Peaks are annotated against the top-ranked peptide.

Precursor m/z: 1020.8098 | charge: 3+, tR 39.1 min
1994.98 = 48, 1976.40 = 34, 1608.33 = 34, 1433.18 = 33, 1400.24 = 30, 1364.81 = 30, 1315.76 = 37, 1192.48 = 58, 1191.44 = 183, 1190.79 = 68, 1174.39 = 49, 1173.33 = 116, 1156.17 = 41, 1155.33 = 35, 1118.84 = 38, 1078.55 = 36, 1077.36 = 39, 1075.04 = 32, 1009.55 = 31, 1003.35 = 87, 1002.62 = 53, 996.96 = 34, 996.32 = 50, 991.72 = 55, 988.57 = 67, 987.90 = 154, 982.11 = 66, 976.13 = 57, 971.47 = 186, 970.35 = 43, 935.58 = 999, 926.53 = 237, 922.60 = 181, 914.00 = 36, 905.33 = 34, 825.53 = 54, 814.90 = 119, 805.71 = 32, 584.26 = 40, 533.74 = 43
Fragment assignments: y6 584.26, y9 +PGS 825.53, y18++ 814.90, y21++ +PGS 935.58, b10 991.72, b12 +SL 1191.44, b21 1994.98, b23++ +PG 1075.04, y26-H2O++ 1156.17, b31-H2O++ 1400.24, b12 M+1 1192.48
Best match: TNLTSQSSATSLPGSPGS(ph)PGSPGSPGSPGSVPK - 0.55 or TNLTSQSSATSLPGSPGSPGS(ph)PGSPGSPGSVPK - 0.30 or other - 0.15
Positional isomers that this scan does not fully resolve.
From protein: Serine/threonine-protein phosphatase 4 regulatory subunit 3A (Ppp4r3a, Q6P2K6)
Location: 741-773
Taxon: Mus musculus
Neutral mass: 3059.408 Da

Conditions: The biological material was derived from Mus musculus. Protein cleavage by trypsin. Which instrument and fragmentation? LTQ Orbitrap and CID. Fragment tolerance: 0.5 m/z.